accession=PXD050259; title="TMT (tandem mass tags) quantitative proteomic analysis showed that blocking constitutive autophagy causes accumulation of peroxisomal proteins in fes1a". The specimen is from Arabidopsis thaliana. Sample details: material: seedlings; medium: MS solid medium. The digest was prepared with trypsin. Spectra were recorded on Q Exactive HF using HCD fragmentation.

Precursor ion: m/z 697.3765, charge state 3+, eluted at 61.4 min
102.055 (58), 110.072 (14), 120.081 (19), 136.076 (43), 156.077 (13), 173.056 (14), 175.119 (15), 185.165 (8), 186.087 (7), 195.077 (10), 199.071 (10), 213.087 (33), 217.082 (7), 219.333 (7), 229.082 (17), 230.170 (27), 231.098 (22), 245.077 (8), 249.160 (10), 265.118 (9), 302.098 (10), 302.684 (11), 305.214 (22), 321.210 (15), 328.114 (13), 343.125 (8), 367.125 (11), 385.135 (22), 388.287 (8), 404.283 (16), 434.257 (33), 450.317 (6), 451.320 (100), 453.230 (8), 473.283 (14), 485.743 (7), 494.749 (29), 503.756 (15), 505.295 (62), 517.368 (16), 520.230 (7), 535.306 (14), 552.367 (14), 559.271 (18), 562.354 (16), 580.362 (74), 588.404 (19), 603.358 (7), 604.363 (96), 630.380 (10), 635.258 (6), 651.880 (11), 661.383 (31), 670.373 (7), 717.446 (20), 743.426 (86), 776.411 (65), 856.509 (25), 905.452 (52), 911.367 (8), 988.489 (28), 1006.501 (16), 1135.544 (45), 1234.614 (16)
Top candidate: [+304.2071]-EAVGDETEVIYEK[+304.2071] [0.99]
Mods: a TMTpro tag on the N-terminus and a TMTpro tag on K13; Elemental formula: C80[13C]14H150N16[15N]4O32; Neutral mass: 2089.108 Da
Annotated peaks: y1 = 451.320, y2 = 580.362, y3 = 743.426, y4 = 856.509, b1 = 434.257, b2 = 505.295, b3 = 604.363, b4 = 661.383, b5 = 776.411, b6 = 905.452, b7 = 1006.501, b8 = 1135.544, b9 = 1234.614, y2-H2O = 562.354, b7-H2O = 988.489, internal-GD = 173.056, internal-ET-H2O = 213.087, internal-DE-CO = 217.082, internal-ET = 231.098, internal-DE = 245.077, internal-GDE = 302.098, E immonium = 102.055, Y immonium = 136.076, cleaved tag = 305.214